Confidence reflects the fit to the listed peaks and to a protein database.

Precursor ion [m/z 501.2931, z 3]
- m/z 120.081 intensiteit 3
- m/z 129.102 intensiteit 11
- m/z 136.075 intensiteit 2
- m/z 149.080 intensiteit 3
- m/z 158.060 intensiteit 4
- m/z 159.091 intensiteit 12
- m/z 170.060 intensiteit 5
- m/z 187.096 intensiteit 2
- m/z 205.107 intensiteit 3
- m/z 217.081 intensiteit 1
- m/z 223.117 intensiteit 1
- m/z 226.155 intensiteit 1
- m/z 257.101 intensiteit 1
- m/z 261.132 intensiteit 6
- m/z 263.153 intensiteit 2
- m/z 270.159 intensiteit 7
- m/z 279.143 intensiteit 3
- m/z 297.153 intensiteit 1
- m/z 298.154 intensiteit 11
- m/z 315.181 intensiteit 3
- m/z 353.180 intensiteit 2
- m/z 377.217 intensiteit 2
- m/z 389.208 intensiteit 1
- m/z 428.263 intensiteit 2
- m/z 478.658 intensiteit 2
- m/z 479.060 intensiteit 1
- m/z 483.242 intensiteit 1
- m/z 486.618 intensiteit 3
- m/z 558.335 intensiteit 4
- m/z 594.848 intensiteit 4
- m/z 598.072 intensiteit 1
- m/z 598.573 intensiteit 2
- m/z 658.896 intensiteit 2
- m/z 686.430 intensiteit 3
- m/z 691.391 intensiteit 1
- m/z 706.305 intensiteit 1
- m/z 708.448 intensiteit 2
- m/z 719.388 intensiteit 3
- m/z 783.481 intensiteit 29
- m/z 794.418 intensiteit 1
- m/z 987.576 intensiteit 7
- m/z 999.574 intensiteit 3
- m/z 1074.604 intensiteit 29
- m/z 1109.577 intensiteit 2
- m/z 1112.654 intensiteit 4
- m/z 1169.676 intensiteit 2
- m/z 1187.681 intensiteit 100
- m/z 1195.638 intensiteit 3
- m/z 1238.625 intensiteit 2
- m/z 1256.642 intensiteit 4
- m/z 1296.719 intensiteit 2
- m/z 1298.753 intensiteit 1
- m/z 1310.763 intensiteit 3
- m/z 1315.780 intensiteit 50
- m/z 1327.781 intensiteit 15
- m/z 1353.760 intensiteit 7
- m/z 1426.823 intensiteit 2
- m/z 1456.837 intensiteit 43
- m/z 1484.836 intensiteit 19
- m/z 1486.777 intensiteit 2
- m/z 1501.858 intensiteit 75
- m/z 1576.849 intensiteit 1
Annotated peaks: 558.335: y5, 686.430: y6, 783.481: y7, 987.576: y9, 1074.604: y10, 1187.681: y11, 1315.780: y12, 315.181: b2, 428.263: b3, 719.388: b6, 1426.823: b12, 1169.676: y11-18, 1298.753: y12-17, 298.154: b2-17, 1296.719: b11-17, 691.391: a6, 1501.858: parent, 226.155: int(PK), 708.448: int(PKNRVI), 120.081: imm F, 159.091: imm W
Proposed peptide: WKISGFPKNRVIG (confident)
Chemical formula: C71H112N20O16
Calculated mass: 1500.8565 Da
Bonds covered: 8 of 12
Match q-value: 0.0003
Measured neutral mass: 1500.857 Da
Order not shown by the fragments: G5-F6, N9-I12

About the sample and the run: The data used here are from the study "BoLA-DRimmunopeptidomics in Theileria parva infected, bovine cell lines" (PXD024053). The sample originates from Bos taurus. Digestion: none; peptides measured without protease treatment.